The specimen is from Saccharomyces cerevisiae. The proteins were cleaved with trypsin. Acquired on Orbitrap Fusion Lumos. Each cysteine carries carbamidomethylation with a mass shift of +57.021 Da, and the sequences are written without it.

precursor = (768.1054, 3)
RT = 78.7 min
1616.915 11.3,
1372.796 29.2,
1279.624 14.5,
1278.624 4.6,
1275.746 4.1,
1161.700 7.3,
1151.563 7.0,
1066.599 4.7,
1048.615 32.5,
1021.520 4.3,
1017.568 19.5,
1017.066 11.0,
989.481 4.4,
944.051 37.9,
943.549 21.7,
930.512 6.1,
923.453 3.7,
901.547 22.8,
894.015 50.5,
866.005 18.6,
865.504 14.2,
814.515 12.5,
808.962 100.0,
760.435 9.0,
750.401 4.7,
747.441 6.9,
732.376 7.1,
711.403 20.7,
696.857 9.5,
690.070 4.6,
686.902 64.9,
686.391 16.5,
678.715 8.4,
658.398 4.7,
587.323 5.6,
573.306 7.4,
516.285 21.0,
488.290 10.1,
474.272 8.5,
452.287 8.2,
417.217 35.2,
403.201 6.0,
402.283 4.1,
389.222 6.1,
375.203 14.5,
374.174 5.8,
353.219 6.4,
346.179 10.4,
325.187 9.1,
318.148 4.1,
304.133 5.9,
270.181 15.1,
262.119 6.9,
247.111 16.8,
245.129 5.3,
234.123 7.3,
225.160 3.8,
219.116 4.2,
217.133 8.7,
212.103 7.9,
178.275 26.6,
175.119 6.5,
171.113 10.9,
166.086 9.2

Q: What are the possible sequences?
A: AVVM(ox)VGLPFPNIFSGELIVKR
Probability: 0.99

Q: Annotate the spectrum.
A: b2 = 171.113, y1 = 175.119, int. PN = 212.103, int. PF-CO = 217.133, int. VM(ox)-CO = 219.116, int. PF = 245.129, int. VM(ox) = 247.111, b3 = 270.181, int. M(ox)VG = 304.133, int. PNI = 325.187, int. VVM(ox) = 346.179, b4-CH4SO = 353.219, int. NIF = 375.203, a4 = 389.222, y3 = 402.283, int. VM(ox)VG = 403.201, b4 = 417.217, b5-CH4SO = 452.287, a5 = 488.290, b5 = 516.285, b6 = 573.306, a7 = 658.398, b7 = 686.391, y12++ = 686.902, y19+++ = 711.403, y13++ = 760.435, y14++ = 808.962, y7 = 814.515, y15++ = 865.504, y15++ 13C = 866.005, y16++ = 894.015, y8 = 901.547, b9 = 930.512, y17++ = 943.549, y17++ 13C = 944.051, y18++ = 1017.066, y18++ 13C = 1017.568, y9 = 1048.615, y19++ = 1066.599, y10 = 1161.700, y11 = 1275.746, y12 = 1372.796, y14 = 1616.915